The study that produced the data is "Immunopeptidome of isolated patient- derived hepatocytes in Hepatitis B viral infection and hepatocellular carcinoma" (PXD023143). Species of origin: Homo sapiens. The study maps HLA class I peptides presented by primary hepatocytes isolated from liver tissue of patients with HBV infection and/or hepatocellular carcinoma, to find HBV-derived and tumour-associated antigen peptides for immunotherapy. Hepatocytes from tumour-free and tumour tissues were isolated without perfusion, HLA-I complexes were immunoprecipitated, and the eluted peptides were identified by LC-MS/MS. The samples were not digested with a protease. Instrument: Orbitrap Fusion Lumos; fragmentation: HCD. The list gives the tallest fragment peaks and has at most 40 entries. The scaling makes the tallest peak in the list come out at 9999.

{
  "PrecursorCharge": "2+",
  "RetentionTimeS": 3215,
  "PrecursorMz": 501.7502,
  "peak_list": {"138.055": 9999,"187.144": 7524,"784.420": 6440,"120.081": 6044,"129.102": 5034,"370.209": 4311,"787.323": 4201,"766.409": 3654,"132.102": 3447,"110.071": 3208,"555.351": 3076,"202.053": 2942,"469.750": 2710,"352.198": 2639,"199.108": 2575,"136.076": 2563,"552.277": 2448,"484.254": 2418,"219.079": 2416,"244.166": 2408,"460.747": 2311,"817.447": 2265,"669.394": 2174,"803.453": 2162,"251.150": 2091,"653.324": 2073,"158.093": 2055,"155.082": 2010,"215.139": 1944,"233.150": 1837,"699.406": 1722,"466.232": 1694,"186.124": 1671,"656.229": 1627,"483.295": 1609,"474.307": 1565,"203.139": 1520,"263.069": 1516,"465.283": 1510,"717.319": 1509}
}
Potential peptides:
1. AM[+15.9949]DSVLHTL (prob. 99%)
Elemental formula: C42H71N11O15S
Precursor error: +0.7 ppm
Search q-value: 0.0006
Source protein: Leucine-rich repeat serine/threonine-protein kinase 2 (LRRK2, Q5S007)
Residues: 585-593
Precursor neutral mass: 1001.486 Da
Residues whose order the peaks leave open: S4-V5
Matched peaks: imm(H) = 110.071 | y1 = 132.102 | b2-CH4SO = 155.082 | y2-H2O = 215.139 | b2 = 219.079 | y2 = 233.150 | y3-H2O = 352.198 | y3 = 370.209 | y4-H2O = 465.283 | y8(2+) = 466.232 | precursor-CH4SO(2+) = 469.750 | y4 = 483.295 | y6 = 669.394 | y7-H2O = 766.409 | y7 = 784.420